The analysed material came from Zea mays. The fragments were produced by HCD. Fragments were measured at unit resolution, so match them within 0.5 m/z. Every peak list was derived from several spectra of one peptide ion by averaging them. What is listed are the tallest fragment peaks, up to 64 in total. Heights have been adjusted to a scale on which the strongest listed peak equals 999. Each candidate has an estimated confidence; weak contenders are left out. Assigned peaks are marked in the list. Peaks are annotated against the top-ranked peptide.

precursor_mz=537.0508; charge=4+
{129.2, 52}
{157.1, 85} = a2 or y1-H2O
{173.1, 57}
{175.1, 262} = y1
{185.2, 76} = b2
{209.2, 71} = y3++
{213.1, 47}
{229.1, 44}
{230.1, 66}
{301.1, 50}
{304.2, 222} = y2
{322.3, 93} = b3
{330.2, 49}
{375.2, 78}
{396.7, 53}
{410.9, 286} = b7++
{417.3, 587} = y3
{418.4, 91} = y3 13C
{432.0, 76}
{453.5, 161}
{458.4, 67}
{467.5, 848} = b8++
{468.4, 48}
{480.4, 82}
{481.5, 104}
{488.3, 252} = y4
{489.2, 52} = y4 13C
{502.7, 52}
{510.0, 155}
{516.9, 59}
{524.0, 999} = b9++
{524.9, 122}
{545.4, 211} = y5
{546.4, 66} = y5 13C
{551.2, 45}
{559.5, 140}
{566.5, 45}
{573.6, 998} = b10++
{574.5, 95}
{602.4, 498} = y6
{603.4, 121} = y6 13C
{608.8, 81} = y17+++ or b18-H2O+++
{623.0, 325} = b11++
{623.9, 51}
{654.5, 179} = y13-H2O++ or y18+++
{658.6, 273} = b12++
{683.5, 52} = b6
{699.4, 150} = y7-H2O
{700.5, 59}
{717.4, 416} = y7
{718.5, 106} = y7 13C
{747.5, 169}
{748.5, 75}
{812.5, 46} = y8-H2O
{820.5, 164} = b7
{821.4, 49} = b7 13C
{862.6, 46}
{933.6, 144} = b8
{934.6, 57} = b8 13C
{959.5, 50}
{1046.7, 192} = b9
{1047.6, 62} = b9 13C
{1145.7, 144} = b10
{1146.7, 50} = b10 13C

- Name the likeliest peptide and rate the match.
  IAHFVDHLLVVALDGGALER
Assignment confidence: confident, 99%

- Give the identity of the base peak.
  The signal at m/z 524.0 corresponds to b9++, namely the first 9 residues (IAHFVDHLL), charge 2+.

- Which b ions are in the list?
  b2, b3, b6, b7, b8, b9, b10, b11 and b12.

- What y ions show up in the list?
  y1, y2, y3, y4, y5, y6 and y7.

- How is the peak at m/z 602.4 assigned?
  m/z 602.4 is labelled y6, which refers to the last 6 residues (GGALER), charge 1+.